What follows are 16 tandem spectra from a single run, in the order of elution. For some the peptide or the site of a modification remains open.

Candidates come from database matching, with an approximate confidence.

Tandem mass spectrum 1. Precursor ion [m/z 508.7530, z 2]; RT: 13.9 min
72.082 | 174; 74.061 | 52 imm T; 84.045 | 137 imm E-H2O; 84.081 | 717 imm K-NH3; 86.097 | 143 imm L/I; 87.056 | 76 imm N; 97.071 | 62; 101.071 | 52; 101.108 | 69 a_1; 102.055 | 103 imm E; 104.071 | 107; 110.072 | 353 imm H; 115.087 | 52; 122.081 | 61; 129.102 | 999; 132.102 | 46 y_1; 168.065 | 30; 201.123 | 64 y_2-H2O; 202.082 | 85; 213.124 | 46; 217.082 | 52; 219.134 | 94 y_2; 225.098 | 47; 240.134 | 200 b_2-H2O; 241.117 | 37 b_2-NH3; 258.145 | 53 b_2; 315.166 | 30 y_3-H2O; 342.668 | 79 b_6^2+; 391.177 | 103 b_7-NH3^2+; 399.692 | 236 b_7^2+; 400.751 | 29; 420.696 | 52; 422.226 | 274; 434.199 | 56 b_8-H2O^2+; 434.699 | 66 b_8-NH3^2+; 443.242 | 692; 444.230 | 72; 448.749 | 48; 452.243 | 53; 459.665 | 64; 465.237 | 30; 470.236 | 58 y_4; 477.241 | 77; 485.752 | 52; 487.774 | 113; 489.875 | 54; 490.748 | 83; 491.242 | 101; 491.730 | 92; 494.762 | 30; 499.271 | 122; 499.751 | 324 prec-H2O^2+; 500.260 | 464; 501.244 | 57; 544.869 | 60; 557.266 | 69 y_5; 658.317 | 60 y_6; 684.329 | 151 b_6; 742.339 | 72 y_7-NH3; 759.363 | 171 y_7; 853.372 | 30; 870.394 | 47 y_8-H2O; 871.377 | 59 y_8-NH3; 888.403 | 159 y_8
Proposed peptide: KETTSHNSL - 99%

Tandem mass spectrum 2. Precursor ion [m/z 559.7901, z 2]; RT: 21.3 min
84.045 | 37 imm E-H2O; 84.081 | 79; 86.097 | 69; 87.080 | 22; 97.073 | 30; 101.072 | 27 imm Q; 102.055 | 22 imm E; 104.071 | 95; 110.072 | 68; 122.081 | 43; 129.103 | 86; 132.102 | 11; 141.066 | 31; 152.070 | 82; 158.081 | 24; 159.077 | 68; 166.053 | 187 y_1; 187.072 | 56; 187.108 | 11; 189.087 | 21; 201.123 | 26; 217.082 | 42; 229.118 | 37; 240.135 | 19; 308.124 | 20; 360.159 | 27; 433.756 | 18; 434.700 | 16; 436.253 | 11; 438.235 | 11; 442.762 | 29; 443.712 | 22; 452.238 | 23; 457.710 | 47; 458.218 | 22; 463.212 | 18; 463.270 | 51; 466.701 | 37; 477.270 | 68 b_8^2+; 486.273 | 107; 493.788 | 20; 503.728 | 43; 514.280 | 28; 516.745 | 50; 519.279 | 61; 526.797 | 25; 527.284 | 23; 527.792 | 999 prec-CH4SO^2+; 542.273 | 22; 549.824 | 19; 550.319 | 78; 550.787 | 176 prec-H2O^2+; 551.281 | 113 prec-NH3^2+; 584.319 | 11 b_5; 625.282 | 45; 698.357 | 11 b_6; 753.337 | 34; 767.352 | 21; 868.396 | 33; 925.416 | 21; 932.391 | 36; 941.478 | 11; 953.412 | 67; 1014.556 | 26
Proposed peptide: REAQVNVRM[+15.9949] - 40%

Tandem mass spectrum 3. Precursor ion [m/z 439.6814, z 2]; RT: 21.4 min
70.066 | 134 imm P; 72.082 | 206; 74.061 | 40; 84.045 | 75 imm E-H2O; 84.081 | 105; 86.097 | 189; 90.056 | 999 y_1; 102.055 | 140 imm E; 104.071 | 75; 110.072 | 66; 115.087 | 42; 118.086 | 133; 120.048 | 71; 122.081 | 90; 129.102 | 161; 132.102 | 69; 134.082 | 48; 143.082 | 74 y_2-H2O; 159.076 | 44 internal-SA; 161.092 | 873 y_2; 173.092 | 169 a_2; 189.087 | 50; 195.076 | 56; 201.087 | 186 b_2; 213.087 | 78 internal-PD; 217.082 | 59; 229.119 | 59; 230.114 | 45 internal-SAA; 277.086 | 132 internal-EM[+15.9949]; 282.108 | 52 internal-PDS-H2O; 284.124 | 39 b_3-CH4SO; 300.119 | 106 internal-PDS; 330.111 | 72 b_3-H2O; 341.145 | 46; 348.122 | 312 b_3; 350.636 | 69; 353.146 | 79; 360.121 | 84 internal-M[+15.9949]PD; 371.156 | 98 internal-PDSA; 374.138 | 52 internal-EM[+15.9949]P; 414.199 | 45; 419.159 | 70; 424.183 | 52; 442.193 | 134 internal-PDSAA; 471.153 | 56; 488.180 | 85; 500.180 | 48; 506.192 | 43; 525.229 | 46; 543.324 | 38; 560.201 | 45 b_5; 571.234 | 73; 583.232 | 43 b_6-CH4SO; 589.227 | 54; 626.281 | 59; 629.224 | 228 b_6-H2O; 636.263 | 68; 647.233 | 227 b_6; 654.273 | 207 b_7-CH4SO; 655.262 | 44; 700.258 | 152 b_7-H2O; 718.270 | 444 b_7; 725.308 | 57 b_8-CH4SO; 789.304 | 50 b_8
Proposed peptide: AEM[+15.9949]PDSAAA - 99%

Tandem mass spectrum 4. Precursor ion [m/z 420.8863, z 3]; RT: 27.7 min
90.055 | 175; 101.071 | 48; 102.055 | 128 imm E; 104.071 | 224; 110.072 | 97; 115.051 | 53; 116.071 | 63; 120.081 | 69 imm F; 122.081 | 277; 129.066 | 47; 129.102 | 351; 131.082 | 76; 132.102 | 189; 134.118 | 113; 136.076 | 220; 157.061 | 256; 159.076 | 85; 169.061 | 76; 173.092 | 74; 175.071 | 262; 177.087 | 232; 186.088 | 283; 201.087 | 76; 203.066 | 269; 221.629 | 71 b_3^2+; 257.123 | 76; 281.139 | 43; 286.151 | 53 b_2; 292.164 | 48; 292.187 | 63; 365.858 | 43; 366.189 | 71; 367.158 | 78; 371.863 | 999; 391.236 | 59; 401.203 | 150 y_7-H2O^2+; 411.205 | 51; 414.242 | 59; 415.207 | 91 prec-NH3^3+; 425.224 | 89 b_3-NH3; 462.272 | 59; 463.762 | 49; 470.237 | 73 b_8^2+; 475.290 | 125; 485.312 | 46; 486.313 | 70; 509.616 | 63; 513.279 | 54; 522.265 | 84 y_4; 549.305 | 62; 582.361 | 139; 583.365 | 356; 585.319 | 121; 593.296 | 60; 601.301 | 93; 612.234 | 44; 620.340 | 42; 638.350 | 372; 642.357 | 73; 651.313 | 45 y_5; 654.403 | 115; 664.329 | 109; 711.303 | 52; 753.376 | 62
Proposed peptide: RERPAEAERF - 90%

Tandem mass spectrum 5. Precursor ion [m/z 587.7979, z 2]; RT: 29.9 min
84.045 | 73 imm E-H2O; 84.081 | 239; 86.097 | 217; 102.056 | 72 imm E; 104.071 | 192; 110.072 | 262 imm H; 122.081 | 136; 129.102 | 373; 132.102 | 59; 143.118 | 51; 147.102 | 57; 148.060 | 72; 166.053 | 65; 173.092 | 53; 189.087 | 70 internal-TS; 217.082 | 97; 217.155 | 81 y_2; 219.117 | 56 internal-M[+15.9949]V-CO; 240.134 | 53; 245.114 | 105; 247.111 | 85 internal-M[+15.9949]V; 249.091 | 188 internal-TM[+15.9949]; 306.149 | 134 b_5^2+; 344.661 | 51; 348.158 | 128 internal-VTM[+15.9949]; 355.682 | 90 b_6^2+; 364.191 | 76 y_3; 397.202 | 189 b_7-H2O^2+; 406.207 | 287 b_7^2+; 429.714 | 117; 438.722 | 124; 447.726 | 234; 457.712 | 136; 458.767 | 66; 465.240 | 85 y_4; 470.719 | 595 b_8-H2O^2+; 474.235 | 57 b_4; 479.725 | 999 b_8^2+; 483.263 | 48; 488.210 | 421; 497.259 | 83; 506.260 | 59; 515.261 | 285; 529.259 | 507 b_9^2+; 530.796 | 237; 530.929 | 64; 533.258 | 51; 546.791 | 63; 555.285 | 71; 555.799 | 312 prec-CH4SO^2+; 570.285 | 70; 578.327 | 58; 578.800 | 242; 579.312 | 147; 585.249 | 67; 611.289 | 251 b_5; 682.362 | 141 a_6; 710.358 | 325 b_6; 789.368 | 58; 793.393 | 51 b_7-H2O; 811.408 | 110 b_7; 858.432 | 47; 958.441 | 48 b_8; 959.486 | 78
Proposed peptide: RETSHVTM[+15.9949]VV - 99%

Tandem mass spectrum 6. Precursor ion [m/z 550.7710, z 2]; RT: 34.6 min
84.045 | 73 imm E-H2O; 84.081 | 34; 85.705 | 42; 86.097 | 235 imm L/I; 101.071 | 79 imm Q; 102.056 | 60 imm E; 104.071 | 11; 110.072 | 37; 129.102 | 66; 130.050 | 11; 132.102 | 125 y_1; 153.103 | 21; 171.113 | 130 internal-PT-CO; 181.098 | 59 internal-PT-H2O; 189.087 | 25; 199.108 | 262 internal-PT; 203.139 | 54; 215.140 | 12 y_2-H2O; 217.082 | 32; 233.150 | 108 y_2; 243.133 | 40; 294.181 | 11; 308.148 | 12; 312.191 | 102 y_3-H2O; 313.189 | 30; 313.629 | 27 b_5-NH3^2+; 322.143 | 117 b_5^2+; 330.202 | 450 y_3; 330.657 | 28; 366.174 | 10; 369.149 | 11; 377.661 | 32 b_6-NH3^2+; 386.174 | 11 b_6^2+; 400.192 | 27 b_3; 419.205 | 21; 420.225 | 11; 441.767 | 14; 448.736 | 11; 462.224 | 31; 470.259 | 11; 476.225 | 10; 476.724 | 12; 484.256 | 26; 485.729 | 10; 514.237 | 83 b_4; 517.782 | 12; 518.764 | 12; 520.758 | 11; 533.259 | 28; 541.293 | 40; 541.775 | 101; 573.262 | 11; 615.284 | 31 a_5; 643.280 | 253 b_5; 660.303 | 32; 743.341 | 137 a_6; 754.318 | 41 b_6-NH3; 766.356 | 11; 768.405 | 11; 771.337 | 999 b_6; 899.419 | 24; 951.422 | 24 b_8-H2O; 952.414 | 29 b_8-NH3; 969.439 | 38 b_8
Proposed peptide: RENNEQPTL - 99%

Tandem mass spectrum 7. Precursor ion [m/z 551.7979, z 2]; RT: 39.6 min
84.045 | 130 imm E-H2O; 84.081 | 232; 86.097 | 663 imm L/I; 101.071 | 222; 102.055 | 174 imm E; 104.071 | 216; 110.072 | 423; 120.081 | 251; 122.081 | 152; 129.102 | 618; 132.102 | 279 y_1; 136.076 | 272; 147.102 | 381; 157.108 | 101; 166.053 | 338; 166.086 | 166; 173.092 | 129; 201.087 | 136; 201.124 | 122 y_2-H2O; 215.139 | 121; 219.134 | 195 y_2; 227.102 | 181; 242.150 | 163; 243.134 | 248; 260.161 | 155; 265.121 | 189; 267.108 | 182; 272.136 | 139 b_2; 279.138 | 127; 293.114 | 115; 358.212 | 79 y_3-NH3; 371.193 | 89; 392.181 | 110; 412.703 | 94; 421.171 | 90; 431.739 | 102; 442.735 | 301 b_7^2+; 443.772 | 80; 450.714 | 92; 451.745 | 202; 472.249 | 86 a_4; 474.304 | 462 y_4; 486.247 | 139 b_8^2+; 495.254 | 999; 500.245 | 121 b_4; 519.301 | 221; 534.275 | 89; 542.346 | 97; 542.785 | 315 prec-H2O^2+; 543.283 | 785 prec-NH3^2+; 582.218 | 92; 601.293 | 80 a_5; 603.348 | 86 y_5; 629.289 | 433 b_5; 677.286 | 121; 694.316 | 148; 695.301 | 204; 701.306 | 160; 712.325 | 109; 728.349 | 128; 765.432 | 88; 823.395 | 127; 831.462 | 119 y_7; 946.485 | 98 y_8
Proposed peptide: RDVEEVRSL - 99%

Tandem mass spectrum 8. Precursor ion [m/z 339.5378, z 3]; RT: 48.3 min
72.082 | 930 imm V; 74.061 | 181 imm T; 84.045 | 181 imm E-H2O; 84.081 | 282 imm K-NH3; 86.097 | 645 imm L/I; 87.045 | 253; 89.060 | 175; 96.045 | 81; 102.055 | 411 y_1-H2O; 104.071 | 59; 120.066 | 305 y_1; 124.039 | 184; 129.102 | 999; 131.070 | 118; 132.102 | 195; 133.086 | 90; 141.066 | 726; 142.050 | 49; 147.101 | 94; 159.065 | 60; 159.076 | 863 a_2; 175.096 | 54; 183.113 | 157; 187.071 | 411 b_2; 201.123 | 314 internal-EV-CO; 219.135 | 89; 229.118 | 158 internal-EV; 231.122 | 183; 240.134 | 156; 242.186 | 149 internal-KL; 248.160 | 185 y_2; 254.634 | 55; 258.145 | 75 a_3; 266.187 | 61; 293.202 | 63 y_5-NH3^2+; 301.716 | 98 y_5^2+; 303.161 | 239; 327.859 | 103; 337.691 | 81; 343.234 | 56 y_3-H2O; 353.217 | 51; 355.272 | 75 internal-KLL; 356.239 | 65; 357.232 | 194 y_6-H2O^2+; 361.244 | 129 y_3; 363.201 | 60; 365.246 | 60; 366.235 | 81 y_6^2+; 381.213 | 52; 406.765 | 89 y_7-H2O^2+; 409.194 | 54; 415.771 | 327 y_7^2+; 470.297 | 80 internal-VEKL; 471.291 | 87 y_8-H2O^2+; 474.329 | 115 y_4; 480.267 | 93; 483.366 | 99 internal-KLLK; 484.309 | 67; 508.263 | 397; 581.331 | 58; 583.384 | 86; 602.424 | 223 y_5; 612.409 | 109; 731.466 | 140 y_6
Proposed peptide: GEVEKLLKT - 99%

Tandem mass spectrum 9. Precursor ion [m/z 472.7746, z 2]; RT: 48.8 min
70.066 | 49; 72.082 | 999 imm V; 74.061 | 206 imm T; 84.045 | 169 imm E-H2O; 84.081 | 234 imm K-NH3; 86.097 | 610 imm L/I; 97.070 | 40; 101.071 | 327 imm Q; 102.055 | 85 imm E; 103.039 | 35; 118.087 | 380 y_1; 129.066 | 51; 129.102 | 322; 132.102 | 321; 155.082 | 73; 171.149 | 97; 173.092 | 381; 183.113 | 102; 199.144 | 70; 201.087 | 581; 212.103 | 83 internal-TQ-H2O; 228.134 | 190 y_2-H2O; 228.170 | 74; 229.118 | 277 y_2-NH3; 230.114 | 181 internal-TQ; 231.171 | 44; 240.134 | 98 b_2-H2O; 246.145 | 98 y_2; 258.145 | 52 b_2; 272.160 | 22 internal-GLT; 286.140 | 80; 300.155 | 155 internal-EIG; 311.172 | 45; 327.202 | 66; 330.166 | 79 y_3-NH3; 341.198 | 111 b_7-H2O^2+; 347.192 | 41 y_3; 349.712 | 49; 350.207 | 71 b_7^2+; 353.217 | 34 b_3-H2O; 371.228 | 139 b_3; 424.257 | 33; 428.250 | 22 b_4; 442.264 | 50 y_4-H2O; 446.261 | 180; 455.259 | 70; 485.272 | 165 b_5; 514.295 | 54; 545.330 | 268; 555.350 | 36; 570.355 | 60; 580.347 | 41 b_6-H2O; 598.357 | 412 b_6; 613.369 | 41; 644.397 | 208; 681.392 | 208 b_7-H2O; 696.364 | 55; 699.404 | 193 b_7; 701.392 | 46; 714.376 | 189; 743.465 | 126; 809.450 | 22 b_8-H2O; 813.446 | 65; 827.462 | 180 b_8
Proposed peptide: KEIGGLTQV - 95%

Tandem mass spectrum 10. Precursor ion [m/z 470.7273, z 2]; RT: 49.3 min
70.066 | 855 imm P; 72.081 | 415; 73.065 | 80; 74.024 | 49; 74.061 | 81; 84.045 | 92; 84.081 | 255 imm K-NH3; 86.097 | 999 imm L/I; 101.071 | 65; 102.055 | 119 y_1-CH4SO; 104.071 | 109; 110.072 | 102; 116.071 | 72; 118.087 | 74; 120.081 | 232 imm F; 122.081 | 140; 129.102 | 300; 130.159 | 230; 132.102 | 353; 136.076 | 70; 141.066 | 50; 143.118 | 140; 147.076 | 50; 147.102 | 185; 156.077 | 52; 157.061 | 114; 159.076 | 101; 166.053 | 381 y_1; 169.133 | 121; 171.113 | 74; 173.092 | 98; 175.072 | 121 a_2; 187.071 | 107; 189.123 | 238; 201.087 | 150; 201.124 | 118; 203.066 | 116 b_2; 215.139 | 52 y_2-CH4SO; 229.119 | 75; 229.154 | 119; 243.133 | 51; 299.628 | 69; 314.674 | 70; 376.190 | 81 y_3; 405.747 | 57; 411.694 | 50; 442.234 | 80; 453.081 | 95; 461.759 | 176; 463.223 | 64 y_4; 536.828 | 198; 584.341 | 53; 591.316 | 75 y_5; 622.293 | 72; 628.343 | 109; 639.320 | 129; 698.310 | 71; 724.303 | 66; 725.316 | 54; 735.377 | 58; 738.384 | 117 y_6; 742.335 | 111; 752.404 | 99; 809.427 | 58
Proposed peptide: SDFKSPIM[+15.9949] - 99%

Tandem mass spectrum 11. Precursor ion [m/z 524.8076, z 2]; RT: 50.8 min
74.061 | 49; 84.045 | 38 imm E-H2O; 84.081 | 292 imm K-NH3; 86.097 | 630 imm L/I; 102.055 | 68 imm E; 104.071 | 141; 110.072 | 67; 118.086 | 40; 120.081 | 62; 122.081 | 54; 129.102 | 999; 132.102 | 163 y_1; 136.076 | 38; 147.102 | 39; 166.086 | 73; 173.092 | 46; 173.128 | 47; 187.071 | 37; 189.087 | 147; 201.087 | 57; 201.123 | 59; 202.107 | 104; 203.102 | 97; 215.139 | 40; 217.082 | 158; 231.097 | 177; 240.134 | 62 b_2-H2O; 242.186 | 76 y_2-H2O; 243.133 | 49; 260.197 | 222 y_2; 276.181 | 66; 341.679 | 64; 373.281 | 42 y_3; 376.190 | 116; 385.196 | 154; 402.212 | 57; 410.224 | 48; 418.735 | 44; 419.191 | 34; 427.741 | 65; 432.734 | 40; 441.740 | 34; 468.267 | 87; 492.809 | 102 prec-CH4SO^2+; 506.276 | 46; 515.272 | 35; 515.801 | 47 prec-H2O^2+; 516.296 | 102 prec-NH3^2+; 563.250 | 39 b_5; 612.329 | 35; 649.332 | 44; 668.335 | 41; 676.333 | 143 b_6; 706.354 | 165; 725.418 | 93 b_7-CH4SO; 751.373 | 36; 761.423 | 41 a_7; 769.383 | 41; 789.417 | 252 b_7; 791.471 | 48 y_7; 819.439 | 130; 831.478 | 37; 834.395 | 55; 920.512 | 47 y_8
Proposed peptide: KESM[+15.9949]AIIKL - 85%; else KESLSMLKL - 15%
More than one sequence is compatible with the scan.

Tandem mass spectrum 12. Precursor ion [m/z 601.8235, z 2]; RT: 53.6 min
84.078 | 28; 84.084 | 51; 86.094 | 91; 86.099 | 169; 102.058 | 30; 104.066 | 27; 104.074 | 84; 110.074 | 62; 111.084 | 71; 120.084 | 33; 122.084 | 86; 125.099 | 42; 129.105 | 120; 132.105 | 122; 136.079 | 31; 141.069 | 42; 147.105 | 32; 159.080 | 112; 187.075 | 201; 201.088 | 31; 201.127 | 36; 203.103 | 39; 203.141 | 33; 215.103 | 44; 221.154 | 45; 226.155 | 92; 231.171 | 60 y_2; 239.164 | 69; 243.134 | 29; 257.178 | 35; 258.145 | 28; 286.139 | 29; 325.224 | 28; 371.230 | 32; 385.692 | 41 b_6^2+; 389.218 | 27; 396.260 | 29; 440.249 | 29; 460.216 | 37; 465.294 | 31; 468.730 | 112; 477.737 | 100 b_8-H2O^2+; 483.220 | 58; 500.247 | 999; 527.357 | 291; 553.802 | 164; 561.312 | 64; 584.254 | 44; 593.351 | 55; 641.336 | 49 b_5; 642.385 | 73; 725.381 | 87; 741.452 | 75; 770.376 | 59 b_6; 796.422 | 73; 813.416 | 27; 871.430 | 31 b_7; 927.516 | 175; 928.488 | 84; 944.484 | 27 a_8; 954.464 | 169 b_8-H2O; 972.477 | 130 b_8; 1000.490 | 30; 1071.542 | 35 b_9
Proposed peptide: REQLNETTVL - 90%

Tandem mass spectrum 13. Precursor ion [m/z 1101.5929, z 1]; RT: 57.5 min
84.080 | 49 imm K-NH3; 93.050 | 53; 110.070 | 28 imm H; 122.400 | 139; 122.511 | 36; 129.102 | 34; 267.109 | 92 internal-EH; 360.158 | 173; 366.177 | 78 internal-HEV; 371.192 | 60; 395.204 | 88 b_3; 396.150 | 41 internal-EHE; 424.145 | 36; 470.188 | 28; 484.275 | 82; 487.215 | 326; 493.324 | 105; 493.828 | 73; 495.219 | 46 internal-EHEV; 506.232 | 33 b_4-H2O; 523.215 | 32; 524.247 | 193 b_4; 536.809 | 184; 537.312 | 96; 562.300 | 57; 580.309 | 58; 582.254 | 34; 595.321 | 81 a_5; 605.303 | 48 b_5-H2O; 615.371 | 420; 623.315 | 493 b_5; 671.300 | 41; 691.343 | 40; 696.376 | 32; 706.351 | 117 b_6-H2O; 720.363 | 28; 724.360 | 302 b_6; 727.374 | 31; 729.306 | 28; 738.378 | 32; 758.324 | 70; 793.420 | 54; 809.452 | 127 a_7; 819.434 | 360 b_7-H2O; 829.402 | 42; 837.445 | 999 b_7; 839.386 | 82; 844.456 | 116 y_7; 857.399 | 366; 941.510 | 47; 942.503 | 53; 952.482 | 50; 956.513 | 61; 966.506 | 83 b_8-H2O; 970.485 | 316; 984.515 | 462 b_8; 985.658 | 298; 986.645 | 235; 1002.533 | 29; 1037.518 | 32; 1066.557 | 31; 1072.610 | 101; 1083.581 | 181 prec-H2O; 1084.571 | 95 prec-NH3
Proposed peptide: KEHEVTIFV - 99%

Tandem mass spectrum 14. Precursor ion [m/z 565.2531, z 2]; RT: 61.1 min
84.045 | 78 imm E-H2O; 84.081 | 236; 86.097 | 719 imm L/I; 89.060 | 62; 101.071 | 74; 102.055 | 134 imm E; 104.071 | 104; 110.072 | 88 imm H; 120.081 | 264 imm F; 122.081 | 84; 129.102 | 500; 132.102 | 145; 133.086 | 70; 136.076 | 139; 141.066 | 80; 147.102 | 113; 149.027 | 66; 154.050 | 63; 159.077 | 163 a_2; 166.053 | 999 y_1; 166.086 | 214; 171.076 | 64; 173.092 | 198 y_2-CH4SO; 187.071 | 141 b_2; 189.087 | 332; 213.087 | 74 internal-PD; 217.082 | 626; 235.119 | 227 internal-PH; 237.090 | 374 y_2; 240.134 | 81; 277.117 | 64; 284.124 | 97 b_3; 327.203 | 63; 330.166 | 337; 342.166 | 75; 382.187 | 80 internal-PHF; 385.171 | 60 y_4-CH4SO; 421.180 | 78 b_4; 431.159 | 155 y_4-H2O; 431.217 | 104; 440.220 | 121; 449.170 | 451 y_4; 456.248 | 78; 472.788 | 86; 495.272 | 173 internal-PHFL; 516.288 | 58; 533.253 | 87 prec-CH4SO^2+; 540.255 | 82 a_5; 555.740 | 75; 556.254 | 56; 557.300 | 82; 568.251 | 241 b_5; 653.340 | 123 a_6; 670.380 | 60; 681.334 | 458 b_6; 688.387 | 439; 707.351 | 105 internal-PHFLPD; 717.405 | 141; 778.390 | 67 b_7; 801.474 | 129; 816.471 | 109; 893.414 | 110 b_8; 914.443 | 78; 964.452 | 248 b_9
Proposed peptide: GEPHFLPDAM[+15.9949] - 99%

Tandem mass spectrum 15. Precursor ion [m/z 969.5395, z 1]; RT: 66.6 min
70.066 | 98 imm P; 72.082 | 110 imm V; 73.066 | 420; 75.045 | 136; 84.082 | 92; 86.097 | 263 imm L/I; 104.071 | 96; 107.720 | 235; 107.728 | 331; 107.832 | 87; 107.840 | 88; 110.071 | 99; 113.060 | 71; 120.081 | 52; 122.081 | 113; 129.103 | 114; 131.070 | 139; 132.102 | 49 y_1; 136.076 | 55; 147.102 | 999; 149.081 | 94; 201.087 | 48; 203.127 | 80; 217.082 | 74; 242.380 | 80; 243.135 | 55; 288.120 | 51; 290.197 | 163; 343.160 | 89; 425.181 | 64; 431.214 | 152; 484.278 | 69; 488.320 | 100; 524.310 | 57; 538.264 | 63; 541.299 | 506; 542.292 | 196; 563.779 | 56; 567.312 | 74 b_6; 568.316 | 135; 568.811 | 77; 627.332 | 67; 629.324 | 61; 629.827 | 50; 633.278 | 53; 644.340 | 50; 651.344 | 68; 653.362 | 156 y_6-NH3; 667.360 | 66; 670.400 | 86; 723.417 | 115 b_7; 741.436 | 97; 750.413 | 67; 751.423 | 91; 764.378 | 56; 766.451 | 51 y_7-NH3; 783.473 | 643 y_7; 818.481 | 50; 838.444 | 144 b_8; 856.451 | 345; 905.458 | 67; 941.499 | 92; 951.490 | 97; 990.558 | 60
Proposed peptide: GELPAVRDL - 85%; else LEPQVRDI - 10%
More than one sequence is compatible with the scan.

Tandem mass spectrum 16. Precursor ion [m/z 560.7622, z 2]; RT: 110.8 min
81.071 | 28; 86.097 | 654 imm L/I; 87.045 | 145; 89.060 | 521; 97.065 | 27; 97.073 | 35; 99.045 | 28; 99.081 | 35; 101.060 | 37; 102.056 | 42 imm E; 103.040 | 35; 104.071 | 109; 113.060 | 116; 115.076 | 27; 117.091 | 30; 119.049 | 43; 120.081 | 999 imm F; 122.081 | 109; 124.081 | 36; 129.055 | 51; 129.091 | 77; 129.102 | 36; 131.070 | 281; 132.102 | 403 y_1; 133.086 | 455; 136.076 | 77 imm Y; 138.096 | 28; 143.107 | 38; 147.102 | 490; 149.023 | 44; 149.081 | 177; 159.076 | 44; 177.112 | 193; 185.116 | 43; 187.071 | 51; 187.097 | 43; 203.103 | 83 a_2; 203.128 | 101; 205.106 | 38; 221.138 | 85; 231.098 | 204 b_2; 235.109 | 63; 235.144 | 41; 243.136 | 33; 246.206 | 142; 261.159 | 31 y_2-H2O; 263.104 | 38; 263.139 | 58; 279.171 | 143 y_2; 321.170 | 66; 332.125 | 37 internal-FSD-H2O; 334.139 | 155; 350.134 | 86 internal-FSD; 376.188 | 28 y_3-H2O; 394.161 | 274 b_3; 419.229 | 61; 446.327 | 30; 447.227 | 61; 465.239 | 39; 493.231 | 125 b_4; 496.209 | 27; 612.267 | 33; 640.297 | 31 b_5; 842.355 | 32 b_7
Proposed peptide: TEYVFSDFL - 99%

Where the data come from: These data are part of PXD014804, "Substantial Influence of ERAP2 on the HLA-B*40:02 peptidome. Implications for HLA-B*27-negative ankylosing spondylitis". Sample from Homo sapiens. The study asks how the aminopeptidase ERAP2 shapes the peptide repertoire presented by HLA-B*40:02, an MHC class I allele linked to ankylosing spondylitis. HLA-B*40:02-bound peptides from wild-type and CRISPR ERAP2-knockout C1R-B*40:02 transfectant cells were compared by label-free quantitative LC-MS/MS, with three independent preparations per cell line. The sample: strain: HMy2.C1R transfected with HLA-B*40:02; material: B lymphoblastoid cells; extract: HLA class I-bound peptides (W6/32 immunoaffinity, acid elution). These are peptides measured without any protease digest. The mass spectrometer used was Q Exactive, with HCD as the fragmentation method.